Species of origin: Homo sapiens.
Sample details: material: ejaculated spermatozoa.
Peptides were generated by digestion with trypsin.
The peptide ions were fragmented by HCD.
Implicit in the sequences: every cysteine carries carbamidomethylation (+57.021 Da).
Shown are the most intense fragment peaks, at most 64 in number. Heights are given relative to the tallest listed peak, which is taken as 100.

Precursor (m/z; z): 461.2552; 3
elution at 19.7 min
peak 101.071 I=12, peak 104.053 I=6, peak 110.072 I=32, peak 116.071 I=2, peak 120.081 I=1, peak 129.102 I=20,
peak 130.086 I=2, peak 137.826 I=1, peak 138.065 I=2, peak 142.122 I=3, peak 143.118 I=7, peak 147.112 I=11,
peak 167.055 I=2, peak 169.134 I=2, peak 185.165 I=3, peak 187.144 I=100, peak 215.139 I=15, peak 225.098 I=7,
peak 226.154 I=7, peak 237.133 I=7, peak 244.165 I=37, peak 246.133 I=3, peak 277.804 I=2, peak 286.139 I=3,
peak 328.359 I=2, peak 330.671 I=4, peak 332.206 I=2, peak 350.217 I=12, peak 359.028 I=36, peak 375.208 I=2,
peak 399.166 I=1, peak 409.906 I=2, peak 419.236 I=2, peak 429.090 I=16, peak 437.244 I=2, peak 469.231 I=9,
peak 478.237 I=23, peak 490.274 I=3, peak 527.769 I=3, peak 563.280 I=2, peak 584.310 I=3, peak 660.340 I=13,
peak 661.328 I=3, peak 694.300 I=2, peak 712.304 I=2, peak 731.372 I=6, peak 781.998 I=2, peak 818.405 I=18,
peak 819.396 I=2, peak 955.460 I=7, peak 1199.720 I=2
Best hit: TLLVHSAPSTMPK
Conf.: almost certain
Close rivals: none close
Theoretical neutral mass: 1380.7435 Da; Cleavages seen: 10 of 12
Assignments:
- y(1)+, 147.11
- y(2)+, 244.17
- y(3)+, 375.21
- y(5)+, 563.28
- y(6)+, 660.34
- y(6)++, 330.67
- y(7)+, 731.37
- y(8)+, 818.41
- y(9)+, 955.46
- y(9)++, 478.24
- y(10)++, 527.77
- y(11)++, 584.31
- b(2)+, 215.14
- y(1)-H2O+, 129.10
- y(1)-NH3+, 130.09
- y(2)-H2O+, 226.15
- y(9)-H2O++, 469.23
- a(2)+, 187.14
- int(HS), 225.10
- int(VH), 237.13
- int(PST), 286.14
- int(LVH), 350.22
- Imm-M, 104.05
- Imm-H, 110.07